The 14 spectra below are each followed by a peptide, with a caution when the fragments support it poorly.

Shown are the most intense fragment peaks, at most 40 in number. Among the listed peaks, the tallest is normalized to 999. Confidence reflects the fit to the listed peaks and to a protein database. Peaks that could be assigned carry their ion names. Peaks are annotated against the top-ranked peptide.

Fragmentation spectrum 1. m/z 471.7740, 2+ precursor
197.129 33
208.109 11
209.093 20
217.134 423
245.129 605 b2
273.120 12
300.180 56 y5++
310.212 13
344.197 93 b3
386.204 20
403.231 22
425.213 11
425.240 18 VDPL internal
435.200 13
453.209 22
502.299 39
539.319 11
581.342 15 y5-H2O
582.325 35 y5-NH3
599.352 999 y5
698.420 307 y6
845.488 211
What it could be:
* MIVVDPLR | 60%
Measured neutral mass: 941.533 Da

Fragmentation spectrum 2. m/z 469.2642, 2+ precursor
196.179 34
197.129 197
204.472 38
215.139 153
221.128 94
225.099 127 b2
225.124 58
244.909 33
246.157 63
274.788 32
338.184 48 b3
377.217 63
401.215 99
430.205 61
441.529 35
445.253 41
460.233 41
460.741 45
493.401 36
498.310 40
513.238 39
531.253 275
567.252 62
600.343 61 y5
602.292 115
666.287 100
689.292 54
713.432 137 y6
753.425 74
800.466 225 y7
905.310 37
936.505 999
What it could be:
* HSIQVTPR | 90%
Calculated mass: 936.5141 Da
Matched intensity: 17%
Backbone bonds with an ion: 3 of 7
Measured neutral mass: 936.514 Da

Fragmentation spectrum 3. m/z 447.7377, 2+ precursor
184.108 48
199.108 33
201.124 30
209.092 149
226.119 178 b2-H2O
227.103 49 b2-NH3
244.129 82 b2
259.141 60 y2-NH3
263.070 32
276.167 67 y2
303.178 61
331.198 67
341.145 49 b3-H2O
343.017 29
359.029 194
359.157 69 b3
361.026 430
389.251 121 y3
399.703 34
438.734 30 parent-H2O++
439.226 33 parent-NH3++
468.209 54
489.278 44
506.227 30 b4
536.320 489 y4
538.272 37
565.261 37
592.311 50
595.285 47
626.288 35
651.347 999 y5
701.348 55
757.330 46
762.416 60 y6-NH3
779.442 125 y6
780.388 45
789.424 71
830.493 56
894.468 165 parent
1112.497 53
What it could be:
* DKDFITR | 99%
Calculated mass: 893.4607 Da
Matched intensity: 60%
Backbone bonds with an ion: 5 of 6
Measured neutral mass: 893.461 Da

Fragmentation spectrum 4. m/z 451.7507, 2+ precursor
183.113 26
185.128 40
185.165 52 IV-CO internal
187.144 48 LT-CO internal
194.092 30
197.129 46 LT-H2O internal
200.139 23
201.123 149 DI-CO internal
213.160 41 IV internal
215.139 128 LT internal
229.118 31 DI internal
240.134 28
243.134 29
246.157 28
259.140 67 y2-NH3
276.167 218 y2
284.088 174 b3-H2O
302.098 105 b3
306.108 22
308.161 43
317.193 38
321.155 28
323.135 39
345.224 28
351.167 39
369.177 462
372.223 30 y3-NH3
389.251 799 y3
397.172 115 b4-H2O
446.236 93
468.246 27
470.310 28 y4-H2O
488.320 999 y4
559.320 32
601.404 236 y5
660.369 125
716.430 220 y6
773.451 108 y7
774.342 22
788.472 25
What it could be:
* EGDIVLTR | 99%
Calculated mass: 901.4869 Da
Matched intensity: 75%
Backbone bonds with an ion: 6 of 7
Measured neutral mass: 901.487 Da

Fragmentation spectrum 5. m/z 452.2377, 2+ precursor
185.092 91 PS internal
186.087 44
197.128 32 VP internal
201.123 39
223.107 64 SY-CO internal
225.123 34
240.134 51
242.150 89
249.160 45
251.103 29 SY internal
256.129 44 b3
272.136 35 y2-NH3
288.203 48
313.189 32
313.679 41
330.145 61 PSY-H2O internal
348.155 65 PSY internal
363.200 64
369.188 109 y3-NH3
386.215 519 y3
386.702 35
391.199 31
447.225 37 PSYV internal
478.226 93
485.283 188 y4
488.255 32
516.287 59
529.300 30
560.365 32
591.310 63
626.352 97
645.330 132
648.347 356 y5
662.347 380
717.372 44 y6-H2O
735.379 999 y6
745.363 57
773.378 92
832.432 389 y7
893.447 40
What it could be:
* APSYVPNR | 99%
Calculated mass: 902.4610 Da
Matched intensity: 65%
Backbone bonds with an ion: 5 of 7
Measured neutral mass: 902.461 Da

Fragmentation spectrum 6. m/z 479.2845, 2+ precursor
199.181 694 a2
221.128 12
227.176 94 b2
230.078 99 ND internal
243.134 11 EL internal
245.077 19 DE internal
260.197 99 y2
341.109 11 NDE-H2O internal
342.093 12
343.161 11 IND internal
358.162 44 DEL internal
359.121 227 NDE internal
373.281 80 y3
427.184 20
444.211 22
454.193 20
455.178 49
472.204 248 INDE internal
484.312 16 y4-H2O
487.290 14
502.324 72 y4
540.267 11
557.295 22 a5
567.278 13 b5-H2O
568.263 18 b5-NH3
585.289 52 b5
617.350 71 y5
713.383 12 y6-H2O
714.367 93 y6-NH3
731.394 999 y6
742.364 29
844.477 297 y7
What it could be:
* LINDELLK | 99%
Calculated mass: 956.5542 Da
Matched intensity: 95%
Backbone bonds with an ion: 6 of 7
Measured neutral mass: 956.554 Da

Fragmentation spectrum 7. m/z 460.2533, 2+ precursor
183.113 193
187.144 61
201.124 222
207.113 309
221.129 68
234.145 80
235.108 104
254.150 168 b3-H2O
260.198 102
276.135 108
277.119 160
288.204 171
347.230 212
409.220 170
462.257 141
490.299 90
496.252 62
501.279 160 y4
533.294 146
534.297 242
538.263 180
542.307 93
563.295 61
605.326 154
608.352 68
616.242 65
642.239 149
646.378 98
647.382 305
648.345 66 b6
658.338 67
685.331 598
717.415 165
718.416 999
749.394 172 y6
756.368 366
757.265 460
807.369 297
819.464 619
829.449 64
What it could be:
* GLTFTQPR | 90%
Calculated mass: 918.4923 Da
Matched intensity: 7%
Backbone bonds with an ion: 3 of 7
Measured neutral mass: 918.492 Da

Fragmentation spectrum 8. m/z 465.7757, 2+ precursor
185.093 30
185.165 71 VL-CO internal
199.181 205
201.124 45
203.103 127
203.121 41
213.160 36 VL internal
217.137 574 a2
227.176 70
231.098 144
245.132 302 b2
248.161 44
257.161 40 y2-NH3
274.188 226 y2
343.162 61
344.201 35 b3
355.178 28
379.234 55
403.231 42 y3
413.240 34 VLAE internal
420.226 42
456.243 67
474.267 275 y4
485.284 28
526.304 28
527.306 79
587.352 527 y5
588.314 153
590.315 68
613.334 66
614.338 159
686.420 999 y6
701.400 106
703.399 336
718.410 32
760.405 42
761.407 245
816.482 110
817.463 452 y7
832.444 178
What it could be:
* IMVLAEVR | 99%
Calculated mass: 929.5368 Da
Matched intensity: 58%
Backbone bonds with an ion: 6 of 7
Measured neutral mass: 929.537 Da

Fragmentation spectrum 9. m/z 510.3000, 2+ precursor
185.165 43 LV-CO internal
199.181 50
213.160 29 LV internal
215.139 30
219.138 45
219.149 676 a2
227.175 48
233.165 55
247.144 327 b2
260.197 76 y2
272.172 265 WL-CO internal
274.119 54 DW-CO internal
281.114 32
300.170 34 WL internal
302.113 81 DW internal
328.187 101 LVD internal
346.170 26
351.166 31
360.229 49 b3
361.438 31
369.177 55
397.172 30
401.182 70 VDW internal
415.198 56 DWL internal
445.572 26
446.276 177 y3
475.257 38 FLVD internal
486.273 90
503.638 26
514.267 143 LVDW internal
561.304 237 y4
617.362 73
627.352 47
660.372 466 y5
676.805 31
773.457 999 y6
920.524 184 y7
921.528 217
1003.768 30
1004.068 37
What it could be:
* VFLVDWLK | 99%
Calculated mass: 1018.5852 Da
Matched intensity: 80%
Backbone bonds with an ion: 6 of 7
Measured neutral mass: 1018.585 Da

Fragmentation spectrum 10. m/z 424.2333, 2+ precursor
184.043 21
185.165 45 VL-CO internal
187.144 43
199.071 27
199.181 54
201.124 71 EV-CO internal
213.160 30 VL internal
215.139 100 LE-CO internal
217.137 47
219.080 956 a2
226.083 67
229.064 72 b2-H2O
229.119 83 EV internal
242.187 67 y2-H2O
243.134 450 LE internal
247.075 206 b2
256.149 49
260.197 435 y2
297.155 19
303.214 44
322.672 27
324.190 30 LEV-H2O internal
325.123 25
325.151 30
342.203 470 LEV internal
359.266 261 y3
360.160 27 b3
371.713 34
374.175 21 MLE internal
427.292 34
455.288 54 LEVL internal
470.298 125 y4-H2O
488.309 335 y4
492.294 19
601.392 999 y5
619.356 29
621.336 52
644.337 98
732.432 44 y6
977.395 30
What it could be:
* DMLEVLK | 99%
Calculated mass: 846.4521 Da
Matched intensity: 87%
Backbone bonds with an ion: 5 of 6
Measured neutral mass: 846.452 Da

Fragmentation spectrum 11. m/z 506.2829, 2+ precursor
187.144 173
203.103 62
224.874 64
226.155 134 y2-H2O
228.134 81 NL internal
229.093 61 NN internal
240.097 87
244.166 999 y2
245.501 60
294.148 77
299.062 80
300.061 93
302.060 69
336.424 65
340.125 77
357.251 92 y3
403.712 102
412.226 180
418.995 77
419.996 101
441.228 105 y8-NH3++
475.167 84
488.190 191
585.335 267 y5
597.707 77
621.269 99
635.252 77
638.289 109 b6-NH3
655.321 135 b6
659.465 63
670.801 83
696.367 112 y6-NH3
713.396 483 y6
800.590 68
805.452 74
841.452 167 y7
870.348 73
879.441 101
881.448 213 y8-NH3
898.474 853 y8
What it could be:
* LGQQNNLPK | 99%
Calculated mass: 1010.5509 Da
Matched intensity: 62%
Backbone bonds with an ion: 6 of 8
Measured neutral mass: 1010.551 Da

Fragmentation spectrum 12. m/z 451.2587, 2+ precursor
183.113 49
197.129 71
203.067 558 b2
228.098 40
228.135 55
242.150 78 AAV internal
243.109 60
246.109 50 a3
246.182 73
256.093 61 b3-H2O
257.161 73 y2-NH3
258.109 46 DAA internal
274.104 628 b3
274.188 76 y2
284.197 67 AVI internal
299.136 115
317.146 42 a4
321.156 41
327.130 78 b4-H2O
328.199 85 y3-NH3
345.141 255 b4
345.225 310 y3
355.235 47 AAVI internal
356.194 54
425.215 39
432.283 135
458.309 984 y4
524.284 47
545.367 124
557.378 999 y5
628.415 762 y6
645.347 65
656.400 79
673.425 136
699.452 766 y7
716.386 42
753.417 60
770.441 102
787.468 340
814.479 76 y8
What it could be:
* SDAAVIAVR | 99%
Calculated mass: 900.5029 Da
Matched intensity: 78%
Backbone bonds with an ion: 7 of 8
Measured neutral mass: 900.503 Da

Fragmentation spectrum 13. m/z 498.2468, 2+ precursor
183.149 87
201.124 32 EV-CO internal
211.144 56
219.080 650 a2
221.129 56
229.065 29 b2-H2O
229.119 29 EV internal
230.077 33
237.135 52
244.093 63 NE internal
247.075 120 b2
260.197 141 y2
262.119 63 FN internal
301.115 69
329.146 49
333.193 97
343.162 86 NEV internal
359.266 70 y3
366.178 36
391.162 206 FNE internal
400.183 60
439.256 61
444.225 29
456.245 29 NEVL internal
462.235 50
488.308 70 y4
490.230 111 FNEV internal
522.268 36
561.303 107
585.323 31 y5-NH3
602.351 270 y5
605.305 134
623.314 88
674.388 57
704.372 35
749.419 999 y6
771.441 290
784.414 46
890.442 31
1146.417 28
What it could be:
* DMFNEVLK | 99%
Calculated mass: 994.4794 Da
Matched intensity: 65%
Backbone bonds with an ion: 5 of 7
Measured neutral mass: 994.479 Da

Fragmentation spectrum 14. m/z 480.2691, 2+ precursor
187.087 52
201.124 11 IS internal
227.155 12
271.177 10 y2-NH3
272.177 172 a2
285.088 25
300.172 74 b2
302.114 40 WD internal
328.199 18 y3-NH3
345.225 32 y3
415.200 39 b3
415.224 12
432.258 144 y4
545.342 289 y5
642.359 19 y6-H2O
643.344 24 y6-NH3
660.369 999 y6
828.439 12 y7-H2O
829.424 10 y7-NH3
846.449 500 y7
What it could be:
* IWDISGLR | 99%
Calculated mass: 958.5236 Da
Matched intensity: 96%
Backbone bonds with an ion: 5 of 7
Measured neutral mass: 958.524 Da

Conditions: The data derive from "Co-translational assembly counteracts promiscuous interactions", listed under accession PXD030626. The sample material stems from Saccharomyces cerevisiae. Protease used: trypsin. Instrument: Orbitrap Fusion Lumos. Multiply charged fragments may be listed at their singly charged m/z, since the data were charge-deconvoluted.